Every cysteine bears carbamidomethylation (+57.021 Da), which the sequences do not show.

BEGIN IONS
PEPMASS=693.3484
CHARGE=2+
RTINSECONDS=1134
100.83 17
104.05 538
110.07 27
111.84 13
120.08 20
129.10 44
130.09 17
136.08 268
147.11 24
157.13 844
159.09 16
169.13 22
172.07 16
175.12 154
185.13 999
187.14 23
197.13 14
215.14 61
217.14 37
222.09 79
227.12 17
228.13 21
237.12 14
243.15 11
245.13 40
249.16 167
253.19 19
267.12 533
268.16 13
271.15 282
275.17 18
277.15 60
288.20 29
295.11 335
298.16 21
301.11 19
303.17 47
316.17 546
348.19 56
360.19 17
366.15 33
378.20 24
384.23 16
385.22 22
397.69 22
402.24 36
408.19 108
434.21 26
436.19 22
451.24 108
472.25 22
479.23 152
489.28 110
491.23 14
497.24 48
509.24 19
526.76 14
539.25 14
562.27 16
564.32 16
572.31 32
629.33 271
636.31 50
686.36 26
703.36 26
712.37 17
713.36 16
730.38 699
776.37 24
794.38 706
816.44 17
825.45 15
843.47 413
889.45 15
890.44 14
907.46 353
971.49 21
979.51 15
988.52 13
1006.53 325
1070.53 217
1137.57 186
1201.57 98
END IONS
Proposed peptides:
#1 AIMYITGM[Oxidation]SNIR, secure
Mods: oxidation on M8; Precursor error: -1.5 ppm; Matched intensity: 88%; Bonds covered: 9 of 11; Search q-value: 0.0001; From protein: Asparagine--tRNA ligase (asnS, A3DBI2); Residues: 439-450; Organism: Acetivibrio thermocellus; Measured neutral mass: 1384.682 Da
Fragment matches: 104.05 -> imm M | 136.08 -> imm Y | 157.13 -> a2 | 175.12 -> y1 | 185.13 -> b2 | 187.14 -> int. IT-CO | 197.13 -> int. IT-H2O | 215.14 -> int. IT | 217.14 -> int. IM-CO | 228.13 -> int. NI | 245.13 -> int. IM | 249.16 -> int. YI-CO | 267.12 -> int. MY-CO | 277.15 -> int. YI | 288.20 -> y2 | 295.11 -> int. MY | 298.16 -> b3-H2O | 316.17 -> b3 | 360.19 -> int. YIT-H2O | 378.20 -> int. YIT | 385.22 -> y3-NH3 | 397.69 -> y7(2+) | 402.24 -> y3 | 408.19 -> int. IMY | 451.24 -> a4 | 472.25 -> y4-NH3 | 479.23 -> b4 | 489.28 -> y4 | 509.24 -> int. MYIT | 526.76 -> y9-H2O(2+) | 572.31 -> y5-CH4SO | 629.33 -> y6-CH4SO | 636.31 -> y5 | 730.38 -> y7-CH4SO | 776.37 -> y7-H2O | 794.38 -> y7 | 843.47 -> y8-CH4SO | 889.45 -> y8-H2O | 890.44 -> y8-NH3 | 907.46 -> y8 | 1006.53 -> y9-CH4SO | 1070.53 -> y9 | 1137.57 -> y10-CH4SO | 1201.57 -> y10

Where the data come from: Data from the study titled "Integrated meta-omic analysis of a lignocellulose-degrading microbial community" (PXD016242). Sample details: organism: SEM1b microbial consortium (Ruminiclostridium thermocellum, Coprothermobacter proteolyticus, Methanothermobacter thermautotrophicus and others); material: cells from culture; medium: spruce cellulose medium; time: 18 h. The protein sample was treated with trypsin for digestion. Instrument: Q Exactive (fragmentation by HCD).